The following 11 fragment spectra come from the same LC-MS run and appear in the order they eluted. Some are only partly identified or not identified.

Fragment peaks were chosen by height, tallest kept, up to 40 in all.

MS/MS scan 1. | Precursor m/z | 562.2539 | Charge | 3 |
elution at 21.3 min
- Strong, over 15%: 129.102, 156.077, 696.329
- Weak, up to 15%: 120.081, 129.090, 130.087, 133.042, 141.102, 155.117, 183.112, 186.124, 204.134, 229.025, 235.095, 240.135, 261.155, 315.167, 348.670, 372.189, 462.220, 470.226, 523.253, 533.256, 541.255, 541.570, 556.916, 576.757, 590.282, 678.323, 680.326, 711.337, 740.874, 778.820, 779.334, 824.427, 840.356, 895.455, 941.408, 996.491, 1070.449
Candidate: (+57.02)-KADDKETC(+57.02)FAEEGK
Reliability: 0.45
Other contenders: KAD(+57.02)DKETC(+57.02)FAEEGK (confidence 0.15); K(+57.02)ADDKETC(+57.02)FAEEGK (confidence 0.10)
Same sequence; the site is what is uncertain.
Explained peaks (best match): 120.081 is b2-18^2+, 129.102 is y1-18, 130.087 is y1-17, 133.042 is immonium C(cam), 186.124 is b1, 204.134 is y2, 240.135 is b2-17, 315.167 is y3-18, 372.189 is b3, 462.220 is y4, 533.256 is y5, 576.757 is b9^2+, 680.326 is y6, 840.356 is y7, 941.408 is y8, 1070.449 is y9

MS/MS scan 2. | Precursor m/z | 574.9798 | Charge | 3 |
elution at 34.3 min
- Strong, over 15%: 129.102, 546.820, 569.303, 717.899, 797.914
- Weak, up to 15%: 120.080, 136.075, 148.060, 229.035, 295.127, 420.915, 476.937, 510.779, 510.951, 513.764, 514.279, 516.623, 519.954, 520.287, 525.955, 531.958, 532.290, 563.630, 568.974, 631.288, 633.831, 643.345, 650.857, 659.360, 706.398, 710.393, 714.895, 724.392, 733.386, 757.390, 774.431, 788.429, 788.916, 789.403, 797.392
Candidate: KC(+57.02)GGIDK(+42.05)RTIEKFE
Reliability: 0.30
Other contenders: KC(+57.02)GGIDKRTIEK(+42.05)FE (confidence 0.05)
Same sequence; the site is what is uncertain.
Explained peaks (best match): 120.080 is immonium F, 148.060 is y1, 295.127 is y2, 546.820 is y8^2+, 568.974 is parent-18^3+, 569.303 is parent-17^3+, 631.288 is b6, 650.857 is b11^2+, 706.398 is b12-17^2+, 714.895 is b12^2+, 717.899 is y12^2+, 788.429 is b13^2+, 788.916 is y13-18^2+, 789.403 is y13-17^2+, 797.914 is y13^2+

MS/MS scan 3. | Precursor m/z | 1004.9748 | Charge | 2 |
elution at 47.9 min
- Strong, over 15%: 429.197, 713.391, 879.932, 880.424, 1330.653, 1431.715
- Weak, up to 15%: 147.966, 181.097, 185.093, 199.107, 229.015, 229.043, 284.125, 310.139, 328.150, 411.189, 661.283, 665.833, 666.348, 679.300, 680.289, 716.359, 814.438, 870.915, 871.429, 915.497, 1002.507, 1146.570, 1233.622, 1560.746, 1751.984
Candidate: YSPTETPSGSSTTPSSGRPL
Reliability: 0.99
Error: -1.7 ppm | Explained intensity: 79% | Backbone bonds with an ion: 10 of 19
Explained peaks: 181.097 is internal PT-18, 185.093 is internal SP, 199.107 is internal PT, 310.139 is internal PTE-18, 328.150 is internal PTE, 429.197 is internal PTET, 661.283 is b6-18, 665.833 is y14^2+, 679.300 is b6, 713.391 is y7, 716.359 is y15^2+, 814.438 is y8, 870.915 is y18-18^2+, 871.429 is y18-17^2+, 879.932 is y18^2+, 915.497 is y9, 1002.507 is y10, 1146.570 is y12, 1233.622 is y13, 1330.653 is y14, 1431.715 is y15, 1560.746 is y16

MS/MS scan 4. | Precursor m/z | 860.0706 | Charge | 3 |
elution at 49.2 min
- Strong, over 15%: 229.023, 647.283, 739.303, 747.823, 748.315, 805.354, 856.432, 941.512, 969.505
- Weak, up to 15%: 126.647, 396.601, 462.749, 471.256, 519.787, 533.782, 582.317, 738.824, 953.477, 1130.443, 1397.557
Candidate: KRLNDN(+0.98)GGLPPVSVDTEESHDSNP
Reliability: 0.50
Other contenders: KRLN(+0.98)DNGGLPPVSVDTEESHDSNP (confidence 0.10)
Same sequence; the site is what is uncertain.
Explained peaks (best match): 533.782 is b10^2+, 582.317 is b11^2+, 747.823 is y14-18^2+, 748.315 is y14-17^2+, 805.354 is y15^2+, 856.432 is b8, 953.477 is b18-17^2+, 969.505 is b9, 1130.443 is y10, 1397.557 is y13-18

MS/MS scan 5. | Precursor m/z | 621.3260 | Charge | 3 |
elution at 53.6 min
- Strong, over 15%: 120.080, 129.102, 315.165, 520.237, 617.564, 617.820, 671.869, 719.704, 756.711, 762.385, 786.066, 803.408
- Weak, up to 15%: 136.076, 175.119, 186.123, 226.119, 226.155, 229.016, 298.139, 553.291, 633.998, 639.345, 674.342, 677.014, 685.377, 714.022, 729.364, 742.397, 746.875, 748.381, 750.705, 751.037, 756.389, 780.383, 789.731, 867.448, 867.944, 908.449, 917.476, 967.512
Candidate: KFEDPKFEVIEK(+57.02)PQA
Reliability: 0.10
Other contenders: KFEDPKFE(+57.02)VIEKPQA (confidence 0.10); KFEDPK(+57.02)FEVIEKPQA (confidence 0.10); KFEDPKFEVIE(+57.02)KPQA (confidence 0.05)
Same sequence; the site is what is uncertain.
Explained peaks (best match): 120.080 is immonium F, 298.139 is y3-17, 315.165 is y3, 520.237 is b4, 671.869 is y11^2+, 742.397 is y6

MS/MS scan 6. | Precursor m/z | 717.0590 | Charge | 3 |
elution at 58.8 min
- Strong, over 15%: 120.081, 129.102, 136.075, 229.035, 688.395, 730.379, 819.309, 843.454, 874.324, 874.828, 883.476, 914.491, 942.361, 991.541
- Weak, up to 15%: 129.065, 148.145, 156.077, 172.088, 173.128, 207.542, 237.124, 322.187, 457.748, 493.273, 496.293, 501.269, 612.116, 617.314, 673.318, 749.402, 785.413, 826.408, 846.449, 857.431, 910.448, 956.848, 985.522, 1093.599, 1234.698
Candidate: KTVEGAGSIAAATGFVKKDQLG isolated at M+1
Reliability: 0.90
Explained intensity: 28% | Backbone bonds with an ion: 6 of 21
Explained peaks: 120.081 is immonium F, 457.748 is b10^2+, 493.273 is b11^2+, 688.395 is y6, 730.379 is b8, 843.454 is b9, 914.491 is b10, 985.522 is b11, 991.541 is y9, 1234.698 is y12

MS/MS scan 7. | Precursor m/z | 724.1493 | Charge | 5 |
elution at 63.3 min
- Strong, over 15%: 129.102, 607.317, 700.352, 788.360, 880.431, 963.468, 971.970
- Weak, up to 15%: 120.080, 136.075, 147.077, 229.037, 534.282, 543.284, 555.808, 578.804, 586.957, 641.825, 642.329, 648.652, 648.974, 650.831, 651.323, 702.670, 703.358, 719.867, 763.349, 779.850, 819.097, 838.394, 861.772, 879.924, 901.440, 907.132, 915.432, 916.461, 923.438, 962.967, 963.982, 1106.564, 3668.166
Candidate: KQQERVASASAGSC(+57.02)DVPSPFN(+0.98)HRPGRPYC(+57.02)PFI
Reliability: 0.85
Error: +0.0 ppm | Explained intensity: 69% | Backbone bonds with an ion: 9 of 31
Explained peaks: 120.080 is b2-18^2+, 136.075 is immonium Y, 534.282 is b10-18^2+, 543.284 is b10^2+, 578.804 is b11^2+, 586.957 is y14^3+, 607.317 is b12^2+, 641.825 is b13-18^2+, 642.329 is b13-18^2+ iso1, 650.831 is b13^2+, 700.352 is y11^2+, 779.850 is b15-17^2+, 788.360 is b15^2+, 879.924 is y14^2+, 880.431 is y14^2+ iso1, 923.438 is y15^2+, 962.967 is y16-18^2+, 963.468 is y16-17^2+, 971.970 is y16^2+

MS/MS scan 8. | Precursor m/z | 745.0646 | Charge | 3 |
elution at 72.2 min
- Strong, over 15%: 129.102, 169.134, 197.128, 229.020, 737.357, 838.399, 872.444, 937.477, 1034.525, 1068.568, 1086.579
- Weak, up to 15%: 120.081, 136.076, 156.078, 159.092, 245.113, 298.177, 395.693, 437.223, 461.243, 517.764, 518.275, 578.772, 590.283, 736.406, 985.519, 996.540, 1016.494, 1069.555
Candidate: KLATQSNEITIPVTFESRAQ
Reliability: 0.90
Error: -1.4 ppm | Explained intensity: 68% | Backbone bonds with an ion: 9 of 19
Explained peaks: 120.081 is immonium F, 169.134 is internal PV-28, 197.128 is internal PV, 298.177 is internal PVT, 461.243 is y4, 517.764 is y9^2+, 590.283 is y5, 737.357 is y6, 838.399 is y7, 872.444 is b8, 937.477 is y8, 985.519 is b9, 1034.525 is y9, 1068.568 is b10-18, 1069.555 is b10-17, 1086.579 is b10

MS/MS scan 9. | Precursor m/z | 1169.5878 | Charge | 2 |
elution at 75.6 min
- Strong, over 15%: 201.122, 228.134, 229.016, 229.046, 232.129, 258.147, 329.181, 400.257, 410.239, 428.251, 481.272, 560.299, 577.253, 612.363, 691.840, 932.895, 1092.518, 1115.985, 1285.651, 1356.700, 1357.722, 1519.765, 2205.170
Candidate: TVGAVALDC(+57.02)KGNVAYATSTGGIVN
Reliability: 0.90
Error: -1.0 ppm | Explained intensity: 66% | Backbone bonds with an ion: 10 of 23
Explained peaks: 201.122 is b2, 228.134 is internal VGA, 232.129 is y2, 258.147 is b3, 329.181 is b4, 400.257 is a5, 410.239 is b5-18, 428.251 is b5, 481.272 is b6-18, 560.299 is y6, 612.363 is b7, 1285.651 is b13, 1356.700 is b14, 1519.765 is b15

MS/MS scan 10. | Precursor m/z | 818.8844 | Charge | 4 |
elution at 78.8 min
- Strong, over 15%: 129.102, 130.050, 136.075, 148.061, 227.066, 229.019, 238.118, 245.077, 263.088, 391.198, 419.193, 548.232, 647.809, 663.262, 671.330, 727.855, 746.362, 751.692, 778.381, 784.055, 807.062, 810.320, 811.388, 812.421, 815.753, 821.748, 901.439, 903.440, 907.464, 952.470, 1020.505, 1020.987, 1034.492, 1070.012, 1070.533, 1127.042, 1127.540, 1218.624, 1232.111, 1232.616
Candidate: KPFPWGDGNH(+57.02)TLFHNPHVNPLPTGYEDE
Reliability: 0.20
Other contenders: KPFPWGD(+57.02)GNHTLFHNPHVNPLPTGYEDE (confidence 0.05); KPFPWGDGNHTLFH(+57.02)NPHVNPLPTGYEDE (confidence 0.05)
Same sequence; the site is what is uncertain.
Explained peaks (best match): 130.050 is y1-18, 136.075 is immonium Y, 148.061 is y1, 245.077 is y2-18, 263.088 is y2, 419.193 is internal PTGY, 548.232 is internal PTGYE, 647.809 is b11^2+, 663.262 is internal PTGYED, 751.692 is b19^3+, 784.055 is b20^3+, 810.320 is y7, 811.388 is b7-17, 821.748 is b21^3+, 903.440 is b15^2+, 1070.012 is b18^2+, 1127.042 is b19^2+, 1127.540 is b19^2+ iso1, 1232.111 is b21^2+, 1232.616 is b21^2+ iso1

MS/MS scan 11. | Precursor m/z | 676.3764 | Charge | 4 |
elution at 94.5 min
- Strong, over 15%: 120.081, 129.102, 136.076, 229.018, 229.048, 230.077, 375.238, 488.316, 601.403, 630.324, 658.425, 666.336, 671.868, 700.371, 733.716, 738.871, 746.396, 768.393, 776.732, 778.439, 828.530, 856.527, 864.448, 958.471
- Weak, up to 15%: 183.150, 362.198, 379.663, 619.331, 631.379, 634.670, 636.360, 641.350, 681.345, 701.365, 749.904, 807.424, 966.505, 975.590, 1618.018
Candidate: KTGVKGLTAVSN(+0.98)NAGVDNFGLGLLLRS
Reliability: 0.50
Other contenders: KTGVKGLTAVSNN(+0.98)AGVDNFGLGLLLRS (confidence 0.45)
Same sequence; the site is what is uncertain.
Explained peaks (best match): 120.081 is immonium F, 230.077 is internal N(+0.98)N, 375.238 is y3, 488.316 is y4, 601.403 is y5, 636.360 is b13^2+, 658.425 is y6, 671.868 is b14^2+, 700.371 is b15^2+, 701.365 is b22^3+, 749.904 is b16^2+, 807.424 is b17^2+, 828.530 is y8, 856.527 is b9, 864.448 is b18^2+, 966.505 is b20^2+, 975.590 is y9

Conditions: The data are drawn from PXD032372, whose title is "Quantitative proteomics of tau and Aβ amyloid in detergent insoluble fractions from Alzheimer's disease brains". Derived from Homo sapiens. 1% sarkosyl extraction of frontal cortex, 100,000g pellet, trypsin or Lys-N digestion, stable isotope labelled standards, label-free LC-MS/MS on Orbitrap. Experimental condition: material: frontal cortex; clinical group: Alzheimer's disease. The peptides result from digestion with Lys-N. Fragmentation: HCD; instrument: Orbitrap Eclipse.